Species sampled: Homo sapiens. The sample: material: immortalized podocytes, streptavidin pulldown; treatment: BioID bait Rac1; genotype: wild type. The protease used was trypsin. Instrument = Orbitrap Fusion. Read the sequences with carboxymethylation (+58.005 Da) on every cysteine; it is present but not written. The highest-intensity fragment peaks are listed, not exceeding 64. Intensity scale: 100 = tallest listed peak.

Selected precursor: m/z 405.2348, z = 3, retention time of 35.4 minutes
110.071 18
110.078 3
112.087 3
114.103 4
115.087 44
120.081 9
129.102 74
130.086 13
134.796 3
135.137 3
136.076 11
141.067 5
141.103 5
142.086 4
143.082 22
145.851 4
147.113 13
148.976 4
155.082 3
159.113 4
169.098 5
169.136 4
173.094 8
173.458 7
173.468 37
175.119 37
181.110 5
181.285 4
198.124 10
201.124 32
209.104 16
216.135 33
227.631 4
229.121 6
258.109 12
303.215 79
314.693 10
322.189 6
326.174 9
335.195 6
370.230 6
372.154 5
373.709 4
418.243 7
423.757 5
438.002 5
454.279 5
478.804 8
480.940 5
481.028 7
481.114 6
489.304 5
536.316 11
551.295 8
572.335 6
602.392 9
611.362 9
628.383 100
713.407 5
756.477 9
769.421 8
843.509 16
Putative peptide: AADLSKPIDKR
ID confidence: 0.99
Other candidates: n/a
Modifications: none
Calculated monoisotopic mass: 1212.6826 Da
Intensity explained: 56%
Backbone bonds with an ion: 8 of 10
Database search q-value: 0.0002
Source protein: WD repeat-containing protein 20 (WDR20, Q8TBZ3)
Position in protein: 84-94
Stretches of unproven order: P7-I8
Fragment annotation:
112.09	R-NH3 immonium
115.09	a2+
143.08	b2+
175.12	y1+
198.12	SK-H2O internal
201.12	LS internal
216.14	SK internal
229.12	DL internal
258.11	b3+
303.22	y2+
314.69	y5++
326.17	PID internal
370.23	y6-NH3++
418.24	y3+
478.80	y8++
536.32	y9++
611.36	y5-NH3+
628.38	y5+
756.48	y6+
843.51	y7+